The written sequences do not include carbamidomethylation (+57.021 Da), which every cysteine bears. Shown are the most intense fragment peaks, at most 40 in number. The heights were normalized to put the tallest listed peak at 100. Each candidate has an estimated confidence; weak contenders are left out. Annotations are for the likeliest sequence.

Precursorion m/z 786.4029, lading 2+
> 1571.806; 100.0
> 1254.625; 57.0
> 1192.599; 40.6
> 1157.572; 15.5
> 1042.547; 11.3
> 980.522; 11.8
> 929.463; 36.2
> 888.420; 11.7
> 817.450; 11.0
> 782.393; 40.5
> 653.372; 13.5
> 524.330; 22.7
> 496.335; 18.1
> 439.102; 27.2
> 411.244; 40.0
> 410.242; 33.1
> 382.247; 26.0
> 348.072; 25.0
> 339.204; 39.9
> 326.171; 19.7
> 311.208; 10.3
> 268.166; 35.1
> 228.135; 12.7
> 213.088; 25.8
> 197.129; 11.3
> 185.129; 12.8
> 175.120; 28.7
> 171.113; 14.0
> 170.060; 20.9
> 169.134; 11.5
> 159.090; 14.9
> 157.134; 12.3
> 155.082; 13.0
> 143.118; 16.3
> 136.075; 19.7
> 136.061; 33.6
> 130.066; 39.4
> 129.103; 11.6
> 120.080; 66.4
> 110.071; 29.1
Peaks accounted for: 175.120 = y(1) +R; 782.393 = y(7); 929.463 = y(8) +F; 1042.547 = y(9) +L; 1157.572 = y(10) +D; 1254.625 = y(11) +P; 171.113 = b(2) +GI; 143.118 = a(2); 1571.806 = parent; 326.171 = int(PDL); 110.071 = imm H; 120.080 = imm F
Top hit: GIFPDLFGVENAHR (prob. 99%)
Modifications: none | Precursor error: +1.3 ppm | Intensity explained: 42% | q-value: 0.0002 | Protein's organism: Streptomyces rimosus | Observed mass: 1570.791 Da

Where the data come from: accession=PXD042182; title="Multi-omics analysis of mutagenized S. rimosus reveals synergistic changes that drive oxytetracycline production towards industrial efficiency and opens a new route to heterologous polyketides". Organism: Streptomyces rimosus subsp. rimosus. The proteins were cleaved with trypsin. Instrument = Q Exactive HF. Where isotope peaks gave a fragment's charge, it was converted to its singly charged m/z.